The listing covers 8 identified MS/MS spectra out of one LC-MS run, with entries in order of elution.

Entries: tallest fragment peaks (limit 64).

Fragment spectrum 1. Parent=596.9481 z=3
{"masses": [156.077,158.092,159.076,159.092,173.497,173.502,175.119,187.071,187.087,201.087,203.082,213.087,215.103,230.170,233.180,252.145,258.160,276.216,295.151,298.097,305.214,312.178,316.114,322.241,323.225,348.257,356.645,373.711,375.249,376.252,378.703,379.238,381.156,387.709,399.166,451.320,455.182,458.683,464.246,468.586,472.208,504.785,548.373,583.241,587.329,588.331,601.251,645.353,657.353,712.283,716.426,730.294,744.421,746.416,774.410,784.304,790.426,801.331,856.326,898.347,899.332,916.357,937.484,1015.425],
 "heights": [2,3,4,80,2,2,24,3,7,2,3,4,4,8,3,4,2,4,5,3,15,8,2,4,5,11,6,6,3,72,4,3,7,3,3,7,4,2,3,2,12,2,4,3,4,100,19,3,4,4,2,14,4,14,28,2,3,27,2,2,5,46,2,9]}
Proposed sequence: [TMTpro]-APDWVDAEEC[Carbamidomethyl]HR
Probability correct: 99%
Runners-up: -
Ion assignments: y1-NH3 = 158.092; int. DA-CO = 159.076; Imm-W = 159.092; y1 = 175.119; int. DA = 187.071; int. AE = 201.087; int. PD = 213.087; int. VD = 215.103; y2-NH3 = 295.151; int. C[Carbamidomethyl]H = 298.097; tag ion = 305.214; y2 = 312.178; int. DAE = 316.114; a1 = 348.257; y5-H2O²⁺ = 356.645; b1 = 376.252; int. PDW = 399.166; y3-NH3 = 455.182; y7²⁺ = 458.683; y3 = 472.208; y4-H2O = 583.241; b3 = 588.331; y4 = 601.251; y5-H2O = 712.283; y5 = 730.294; a4 = 746.416; b4 = 774.410; y6-NH3 = 784.304; y6 = 801.331; y7-H2O = 898.347; y7-NH3 = 899.332; y7 = 916.357; y8 = 1015.425

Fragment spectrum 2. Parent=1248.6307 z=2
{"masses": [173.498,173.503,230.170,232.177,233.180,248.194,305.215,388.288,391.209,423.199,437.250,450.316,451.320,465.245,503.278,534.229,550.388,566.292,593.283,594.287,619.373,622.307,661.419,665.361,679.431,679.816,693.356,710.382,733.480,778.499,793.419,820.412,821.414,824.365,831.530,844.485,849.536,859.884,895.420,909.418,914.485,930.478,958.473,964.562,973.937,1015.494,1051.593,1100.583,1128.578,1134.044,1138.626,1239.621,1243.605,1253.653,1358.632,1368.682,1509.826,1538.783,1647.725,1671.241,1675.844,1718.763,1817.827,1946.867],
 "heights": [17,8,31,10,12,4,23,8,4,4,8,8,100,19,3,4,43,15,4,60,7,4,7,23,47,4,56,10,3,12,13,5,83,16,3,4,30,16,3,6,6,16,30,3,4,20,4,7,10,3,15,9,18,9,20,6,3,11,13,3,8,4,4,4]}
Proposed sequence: [TMTpro]-C[Carbamidomethyl]EVQHGIDDSSDAVEVK[TMTpro]
Probability correct: 99%
Runners-up: -
Ion assignments: tag ion = 305.215; int. HGID = 423.199; a1 = 437.250; y1 = 451.320; b1 = 465.245; y2 = 550.388; a2 = 566.292; b2 = 594.287; b8²⁺ = 622.307; y3-H2O = 661.419; a3 = 665.361; y3 = 679.431; b9²⁺ = 679.816; b3 = 693.356; y4 = 778.499; a4 = 793.419; b4 = 821.414; b12²⁺ = 824.365; y5-H2O = 831.530; y5 = 849.536; b13²⁺ = 859.884; b14²⁺ = 909.418; a5 = 930.478; b5 = 958.473; y6 = 964.562; b15²⁺ = 973.937; b6 = 1015.494; y7 = 1051.593; a7 = 1100.583; b7 = 1128.578; y8 = 1138.626; p-H2O²⁺ = 1239.621; b8 = 1243.605; y9 = 1253.653; b9 = 1358.632; y10 = 1368.682; y12 = 1538.783; b12 = 1647.725; y13 = 1675.844; b13 = 1718.763; b14 = 1817.827; b15 = 1946.867

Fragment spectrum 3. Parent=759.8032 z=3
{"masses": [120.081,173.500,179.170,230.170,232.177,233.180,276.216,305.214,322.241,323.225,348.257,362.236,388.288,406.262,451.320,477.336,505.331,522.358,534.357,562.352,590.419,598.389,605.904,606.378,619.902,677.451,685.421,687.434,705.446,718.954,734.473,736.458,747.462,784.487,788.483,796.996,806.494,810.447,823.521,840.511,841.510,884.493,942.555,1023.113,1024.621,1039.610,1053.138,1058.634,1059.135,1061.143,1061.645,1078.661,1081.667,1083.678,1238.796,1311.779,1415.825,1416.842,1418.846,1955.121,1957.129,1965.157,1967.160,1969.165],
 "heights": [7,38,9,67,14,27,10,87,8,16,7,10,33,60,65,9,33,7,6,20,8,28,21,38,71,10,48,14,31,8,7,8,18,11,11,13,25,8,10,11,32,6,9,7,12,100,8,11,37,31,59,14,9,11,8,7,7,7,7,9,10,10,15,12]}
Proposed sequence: [TMTpro]-TVTVTK[TMTpro]PTGVSFK[TMTpro]
Probability correct: 99%
Runners-up: -
Ion assignments: Imm-F = 120.081; tag ion = 305.214; b1 = 406.262; y1 = 451.320; a2 = 477.336; b2 = 505.331; int. TK[TMTpro] = 534.357; y2 = 598.389; b3 = 606.378; b6²⁺ = 619.902; a4 = 677.451; y3 = 685.421; b4-H2O = 687.434; b4 = 705.446; b8²⁺ = 718.954; int. TVTK[TMTpro] = 734.473; y8²⁺ = 736.458; b9²⁺ = 747.462; y4 = 784.487; b5-H2O = 788.483; b10²⁺ = 796.996; b5 = 806.494; b11²⁺ = 840.511; y5 = 841.510; y6 = 942.555; y7 = 1039.610; b6 = 1238.796

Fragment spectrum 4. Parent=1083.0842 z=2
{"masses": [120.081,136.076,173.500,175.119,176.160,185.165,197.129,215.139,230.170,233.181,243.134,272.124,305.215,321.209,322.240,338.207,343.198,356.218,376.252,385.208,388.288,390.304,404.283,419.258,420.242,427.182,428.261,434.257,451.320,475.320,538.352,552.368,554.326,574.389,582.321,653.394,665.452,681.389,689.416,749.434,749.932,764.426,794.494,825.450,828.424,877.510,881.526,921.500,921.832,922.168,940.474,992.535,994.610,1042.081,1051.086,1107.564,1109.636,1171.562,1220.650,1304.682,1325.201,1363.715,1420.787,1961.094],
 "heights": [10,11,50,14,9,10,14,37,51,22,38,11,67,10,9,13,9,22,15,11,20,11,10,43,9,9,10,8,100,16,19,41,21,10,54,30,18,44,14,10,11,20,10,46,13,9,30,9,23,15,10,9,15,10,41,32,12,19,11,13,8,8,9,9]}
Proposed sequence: [TMTpro]-NYVM[Oxidation]IDDISELTK[TMTpro]
Probability correct: 99%
Runners-up: -
Ion assignments: Imm-Y = 136.076; tag ion = 305.215; b1 = 419.258; y1 = 451.320; y2 = 552.368; a2 = 554.326; b2 = 582.321; a3 = 653.394; y3 = 665.452; b3 = 681.389; b4-CH4SO = 764.426; y4 = 794.494; b4 = 828.424; b5-CH4SO = 877.510; y5 = 881.526; b6-CH4SO = 992.535; y6 = 994.610; p-CH4SO²⁺ = 1051.086; b7-CH4SO = 1107.564; y7 = 1109.636; b7 = 1171.562; b8-CH4SO = 1220.650; y10-CH4SO = 1420.787

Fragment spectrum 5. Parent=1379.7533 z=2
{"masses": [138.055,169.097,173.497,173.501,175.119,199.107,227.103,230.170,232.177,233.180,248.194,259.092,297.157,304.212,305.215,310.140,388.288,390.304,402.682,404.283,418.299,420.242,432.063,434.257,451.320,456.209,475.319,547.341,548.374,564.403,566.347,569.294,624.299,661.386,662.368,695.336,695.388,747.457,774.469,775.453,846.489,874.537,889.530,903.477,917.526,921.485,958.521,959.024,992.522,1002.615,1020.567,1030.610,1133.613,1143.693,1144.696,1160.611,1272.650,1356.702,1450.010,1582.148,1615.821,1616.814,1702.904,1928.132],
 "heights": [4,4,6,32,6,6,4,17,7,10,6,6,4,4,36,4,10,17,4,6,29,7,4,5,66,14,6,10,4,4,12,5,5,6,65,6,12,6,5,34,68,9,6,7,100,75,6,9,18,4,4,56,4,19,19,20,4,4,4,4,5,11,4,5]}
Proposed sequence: [TMTpro]-IEDLAAILPTEQPAAPEEDK[TMTpro]
Probability correct: 99%
Runners-up: -
Ion assignments: int. PA = 169.097; int. PT = 199.107; int. PE = 227.103; int. EE = 259.092; int. QPA = 297.157; tag ion = 305.215; a1 = 390.304; b1 = 418.299; y1 = 451.320; int. PTEQ = 456.209; b2 = 547.341; y2 = 566.347; int. PTEQPA = 624.299; b3 = 662.368; y3 = 695.388; a4 = 747.457; b4 = 775.453; b5 = 846.489; a6 = 889.530; y5-H2O = 903.477; b6 = 917.526; y5 = 921.485; y6 = 992.522; a7 = 1002.615; b7 = 1030.610; b8 = 1143.693; b8 13C = 1144.696; y8 = 1160.611; y12 = 1615.821

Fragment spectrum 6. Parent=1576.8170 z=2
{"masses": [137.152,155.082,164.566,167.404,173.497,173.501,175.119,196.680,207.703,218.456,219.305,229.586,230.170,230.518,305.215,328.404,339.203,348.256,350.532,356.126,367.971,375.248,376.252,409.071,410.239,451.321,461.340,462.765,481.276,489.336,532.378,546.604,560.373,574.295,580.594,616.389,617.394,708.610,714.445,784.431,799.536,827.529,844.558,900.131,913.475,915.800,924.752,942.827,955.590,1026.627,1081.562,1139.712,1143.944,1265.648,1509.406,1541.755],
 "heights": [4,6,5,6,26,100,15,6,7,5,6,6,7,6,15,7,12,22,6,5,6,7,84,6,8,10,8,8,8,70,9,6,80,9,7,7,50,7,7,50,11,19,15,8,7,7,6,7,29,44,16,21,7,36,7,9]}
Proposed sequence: [TMTpro]-ALAGPLQAIPEMDFEPSPAEPLGNVER
Probability correct: 99%
Runners-up: -
Ion assignments: int. GP = 155.082; y1 = 175.119; tag ion = 305.215; int. PLQ = 339.203; a1 = 348.256; b1 = 376.252; int. PLQA = 410.239; a2 = 461.340; int. PLGNV = 481.276; b2 = 489.336; a3 = 532.378; b3 = 560.373; y5 = 574.295; b4 = 617.394; b5 = 714.445; y7 = 784.431; a6 = 799.536; b6 = 827.529; y8 = 913.475; b7 = 955.590; b8 = 1026.627; y10 = 1081.562; b9 = 1139.712; y12 = 1265.648; y14 = 1541.755

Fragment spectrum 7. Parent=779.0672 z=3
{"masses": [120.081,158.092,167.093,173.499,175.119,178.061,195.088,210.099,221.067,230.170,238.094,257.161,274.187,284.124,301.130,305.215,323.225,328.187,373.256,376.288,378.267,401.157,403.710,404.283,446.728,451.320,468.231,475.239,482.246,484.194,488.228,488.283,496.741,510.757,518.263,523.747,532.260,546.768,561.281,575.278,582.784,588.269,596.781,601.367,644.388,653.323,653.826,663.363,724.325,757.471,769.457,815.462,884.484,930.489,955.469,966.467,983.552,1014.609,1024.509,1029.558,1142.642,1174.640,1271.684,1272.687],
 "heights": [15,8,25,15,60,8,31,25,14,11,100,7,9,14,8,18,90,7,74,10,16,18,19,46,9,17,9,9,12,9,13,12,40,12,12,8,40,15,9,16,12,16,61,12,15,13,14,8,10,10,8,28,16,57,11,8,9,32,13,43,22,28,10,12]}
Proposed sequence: [TMTpro]-VPTFC[Carbamidomethyl]DHC[Carbamidomethyl]GSLLWGLLR
Probability correct: 90%
Runners-up: -
Ion assignments: Imm-F = 120.081; y1-NH3 = 158.092; y1 = 175.119; tag ion = 305.215; a1 = 376.288; b1 = 404.283; y5 = 644.388; b10-H2O²⁺ = 724.325; y6 = 757.471; y16²⁺ = 966.467; y9 = 1014.609; b6 = 1024.509; y10 = 1174.640

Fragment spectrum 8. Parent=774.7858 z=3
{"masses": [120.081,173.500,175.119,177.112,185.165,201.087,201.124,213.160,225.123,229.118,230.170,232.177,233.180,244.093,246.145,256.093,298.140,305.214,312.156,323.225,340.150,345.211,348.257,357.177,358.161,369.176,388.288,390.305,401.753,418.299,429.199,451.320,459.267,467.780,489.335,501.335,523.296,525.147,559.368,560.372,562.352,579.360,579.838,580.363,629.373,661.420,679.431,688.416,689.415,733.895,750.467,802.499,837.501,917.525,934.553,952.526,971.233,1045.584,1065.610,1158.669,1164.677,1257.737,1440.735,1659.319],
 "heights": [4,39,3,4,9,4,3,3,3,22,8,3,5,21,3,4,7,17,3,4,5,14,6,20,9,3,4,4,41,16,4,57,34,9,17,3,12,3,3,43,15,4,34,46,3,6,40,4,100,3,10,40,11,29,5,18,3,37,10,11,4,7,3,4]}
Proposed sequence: [TMTpro]-LAAELDQLVIDSAVEK[TMTpro]
Probability correct: 99%
Runners-up: -
Ion assignments: int. LV-CO = 185.165; int. AE = 201.087; int. LD-CO = 201.124; int. LV = 213.160; int. LD = 229.118; int. DQ = 244.093; tag ion = 305.214; int. ELD-H2O = 340.150; int. LDQ = 357.177; int. ELD = 358.161; a1 = 390.305; b1 = 418.299; int. AELD = 429.199; y1 = 451.320; b2 = 489.335; b3 = 560.372; y2-H2O = 562.352; y2 = 580.363; y3-H2O = 661.420; y3 = 679.431; b4 = 689.415; y4 = 750.467; b5 = 802.499; y5 = 837.501; b6 = 917.525; y6 = 952.526; b7 = 1045.584; y7 = 1065.610; b8 = 1158.669; y8 = 1164.677; b9 = 1257.737

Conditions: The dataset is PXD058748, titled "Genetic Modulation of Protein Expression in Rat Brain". Organism of origin: Rattus norvegicus. Sample details: material: whole brain. Proteins were proteolysed with trypsin. Measured on Orbitrap Fusion (HCD).